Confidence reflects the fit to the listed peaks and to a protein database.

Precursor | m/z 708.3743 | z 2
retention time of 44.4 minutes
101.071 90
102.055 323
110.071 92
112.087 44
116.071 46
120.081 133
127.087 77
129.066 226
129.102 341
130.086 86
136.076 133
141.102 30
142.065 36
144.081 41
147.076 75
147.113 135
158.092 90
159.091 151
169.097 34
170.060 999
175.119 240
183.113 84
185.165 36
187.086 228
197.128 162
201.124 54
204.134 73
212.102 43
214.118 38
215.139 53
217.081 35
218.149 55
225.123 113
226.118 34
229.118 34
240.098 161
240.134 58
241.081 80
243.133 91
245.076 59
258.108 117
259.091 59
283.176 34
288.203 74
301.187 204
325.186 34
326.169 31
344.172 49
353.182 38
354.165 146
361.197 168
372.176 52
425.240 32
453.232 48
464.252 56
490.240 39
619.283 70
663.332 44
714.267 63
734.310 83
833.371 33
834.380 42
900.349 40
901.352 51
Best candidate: (pyro)-QIEVLEEKYPGK
Certainty: very strong
Modified residues: cyclisation to pyroglutamate on the N-terminus; Molecular formula: C65H102N14O21; Mass error: -0.2 ppm; Intensity explained: 34%; Bond coverage: 8 of 11; Measured neutral mass: 1414.734 Da; Stretches of unproven order: Q1-I2, L5-E6, E7-K8
Annotation: 101.071 -> Q immonium, 102.055 -> E immonium, 129.102 -> y1-H2O, 130.086 -> y1-NH3, 136.076 -> Y immonium, 147.113 -> y1, 197.128 -> a2, 204.134 -> y2, 225.123 -> b2, 283.176 -> y3-H2O, 301.187 -> y3, 326.169 -> a3, 354.165 -> b3, 361.197 -> y6(2+), 372.176 -> int. LEE, 425.240 -> a4, 453.232 -> b4, 464.252 -> y4

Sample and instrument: Proteolytic enzyme: trypsin. Precursor fragmentation: HCD.